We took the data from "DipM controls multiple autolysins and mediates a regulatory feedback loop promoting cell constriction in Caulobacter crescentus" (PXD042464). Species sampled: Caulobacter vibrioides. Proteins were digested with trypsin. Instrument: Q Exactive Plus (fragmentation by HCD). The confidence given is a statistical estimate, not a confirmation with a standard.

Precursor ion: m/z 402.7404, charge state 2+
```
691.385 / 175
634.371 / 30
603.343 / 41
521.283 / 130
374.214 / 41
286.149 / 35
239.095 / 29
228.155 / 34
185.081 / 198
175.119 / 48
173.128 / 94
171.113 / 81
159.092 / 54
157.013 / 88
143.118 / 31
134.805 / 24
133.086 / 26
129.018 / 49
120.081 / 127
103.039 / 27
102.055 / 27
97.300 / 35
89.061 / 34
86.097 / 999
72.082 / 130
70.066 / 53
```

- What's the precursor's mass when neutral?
  Taking the proton mass 1.00728 off the m/z and then multiplying by 2 gives 803.466 Da.

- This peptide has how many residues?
  7 amino acid residues.

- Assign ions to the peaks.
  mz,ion
175.119,y1+
374.214,y3+
521.283,y4+
634.371,y5+
691.385,y6+
171.113,b2+
286.149,y2-NH3+
143.118,a2+
86.097,immonium L/I
120.081,immonium F

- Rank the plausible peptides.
  IGIFAQR, probability 0.99

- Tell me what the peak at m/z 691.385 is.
  Identity of m/z 691.385: y6+ - the last 6 residues (GIFAQR), charge 1+.

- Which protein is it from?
  TsaA-like domain-containing protein (CCNA_00119, A0A0H3C592), residues 81 to 87.

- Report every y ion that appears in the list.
  y1, y3, y4, y5 and y6.

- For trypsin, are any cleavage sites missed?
  Missed cleavages: none.